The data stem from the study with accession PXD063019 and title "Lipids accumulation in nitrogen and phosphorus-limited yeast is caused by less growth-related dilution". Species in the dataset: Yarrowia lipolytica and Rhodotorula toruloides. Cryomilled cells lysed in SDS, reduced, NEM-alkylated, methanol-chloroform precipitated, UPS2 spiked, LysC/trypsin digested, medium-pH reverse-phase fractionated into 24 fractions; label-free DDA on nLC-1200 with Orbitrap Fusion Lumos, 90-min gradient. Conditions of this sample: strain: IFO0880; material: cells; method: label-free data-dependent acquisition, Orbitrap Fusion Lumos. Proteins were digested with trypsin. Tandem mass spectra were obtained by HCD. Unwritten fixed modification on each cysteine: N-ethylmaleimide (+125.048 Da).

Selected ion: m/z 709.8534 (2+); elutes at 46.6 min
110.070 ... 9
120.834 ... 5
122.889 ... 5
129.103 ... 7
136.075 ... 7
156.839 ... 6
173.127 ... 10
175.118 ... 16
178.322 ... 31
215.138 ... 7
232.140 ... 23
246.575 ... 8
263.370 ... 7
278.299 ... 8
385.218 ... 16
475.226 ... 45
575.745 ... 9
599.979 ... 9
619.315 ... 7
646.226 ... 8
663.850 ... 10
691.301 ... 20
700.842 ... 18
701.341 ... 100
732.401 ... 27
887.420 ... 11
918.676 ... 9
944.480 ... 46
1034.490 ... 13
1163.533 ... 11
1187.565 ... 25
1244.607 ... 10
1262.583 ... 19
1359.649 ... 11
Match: RVEFSLPDNEGR
Reliability: almost certain
Formula: C60H95N19O21 | Precursor error: -1.9 ppm | Observed mass: 1417.692 Da | Order not fixed by the main ion series: R1-V2, P7-D8, N9-E10
Fragment ions:
| m/z | ion |
|---|---|
| 175.12 | y1 |
| 232.14 | y2 |
| 385.22 | b3 |
| 475.23 | y4 |
| 619.32 | b5 |
| 700.84 | parent-H2O^2+ |
| 701.34 | parent-NH3^2+ |
| 732.40 | b6 |
| 887.42 | y8 |
| 944.48 | b8 |
| 1034.49 | y9 |
| 1163.53 | y10 |
| 1187.57 | b10 |